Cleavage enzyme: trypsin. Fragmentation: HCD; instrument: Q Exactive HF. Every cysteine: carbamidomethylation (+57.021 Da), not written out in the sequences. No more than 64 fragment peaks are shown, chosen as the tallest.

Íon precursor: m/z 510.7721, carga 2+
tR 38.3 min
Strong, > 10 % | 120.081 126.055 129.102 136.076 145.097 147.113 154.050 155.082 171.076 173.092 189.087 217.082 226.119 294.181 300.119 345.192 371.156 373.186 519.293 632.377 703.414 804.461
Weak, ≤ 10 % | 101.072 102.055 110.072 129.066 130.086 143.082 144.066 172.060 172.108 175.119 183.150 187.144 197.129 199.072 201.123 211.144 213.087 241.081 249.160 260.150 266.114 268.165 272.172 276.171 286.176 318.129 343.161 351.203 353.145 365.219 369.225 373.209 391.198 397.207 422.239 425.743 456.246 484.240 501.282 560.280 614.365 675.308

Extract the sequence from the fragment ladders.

The precursor m/z of 510.7721 at charge 2+ translates to a neutral mass of 1019.530 Da.

y-ion series, C-terminus onward, starting at 19.018 (water plus a proton):
y1 147.113: +128.095 = K
y2 294.181: +147.068 = F
y3 365.219: +71.038 = A
y4 422.239: +57.020 = G
y5 519.293: +97.054 = P
y6 632.377: +113.084 = L/I
y7 703.414: +71.037 = A
y8 804.461: +101.047 = T
Delta (MH+ - last y): 216.08 = a mass that would fit D + T, or E + S

b series | from N-terminus | start H+ (1.007):
b2 217.082: +216.075 = a mass that would fit D + T, or E + S
b3 318.129: +101.047 = T

Putting the steps together: <gap 216.075>TALPGAFK. This is not a full sequence. Any L could be I.

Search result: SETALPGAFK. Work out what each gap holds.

SE weighs 216.075, for the gap of 216.075.
Total: 1019.529 Da calculated, 1019.530 Da from the precursor.

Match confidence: 99%
Identified fragments:
- y5, 519.293
- a2, 189.087
- b2, 217.082
- y8, 804.461
- int(PGA), 226.119
- y6, 632.377
- int(PGAF), 373.186
- y2, 294.181
- int(TA), 173.092
- F immonium, 120.081
- b3-H2O, 300.119
- b4-H2O, 371.156
- y1-H2O, 129.102
- y7, 703.414
- y1, 147.113
- int(TA-CO), 145.097
- int(PG), 155.082
- E immonium, 102.055
- y4, 422.239
- b3, 318.129
- y3, 365.219
- y1-NH3, 130.086
- int(LPG), 268.165
- y2-H2O, 276.171
- y5 2+, 260.150
- b2-H2O, 199.072
- int(TAL), 286.176
- int(GA), 129.066
- int(GA-CO), 101.072
- int(LP), 211.144
- b5-H2O, 484.240
- int(LP-CO), 183.150